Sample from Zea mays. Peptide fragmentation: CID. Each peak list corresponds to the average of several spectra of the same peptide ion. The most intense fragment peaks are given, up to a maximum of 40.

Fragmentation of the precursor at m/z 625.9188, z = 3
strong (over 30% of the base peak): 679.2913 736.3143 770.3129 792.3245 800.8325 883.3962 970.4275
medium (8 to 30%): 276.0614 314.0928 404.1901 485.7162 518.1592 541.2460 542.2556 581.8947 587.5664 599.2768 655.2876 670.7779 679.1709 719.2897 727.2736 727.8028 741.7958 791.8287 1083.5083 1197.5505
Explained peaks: y3 (404.1901), y4 (541.2460), y5 (655.2876), y6 (770.3129), y7 (883.3962), y8 (970.4275), y8^2 (485.7162), y9 (1083.5083), y9^2 (542.2556), y10 (1197.5505), y10^2 (599.2768), y11^2 (679.2913), y12^2 (736.3143), y13^2 (800.8325), y14^3 (587.5664), b2 (276.0614), b5 (679.1709), y11-NH3^2 (670.7779), y12-NH3^2 (727.8028), y13-H2O^2 (791.8287), y13-NH3^2 (792.3245), internal ENC(+57.02)N (518.1592)
Shortlist:
1. DC(+57.02)ENC(+57.02)NISLDNHC(+57.02)PK, probability 99%
Formula: C72H114N24O29S3; Theoretical neutral mass: 1874.7346 Da; Explained intensity: 90%; Cleavages seen: 12 of 14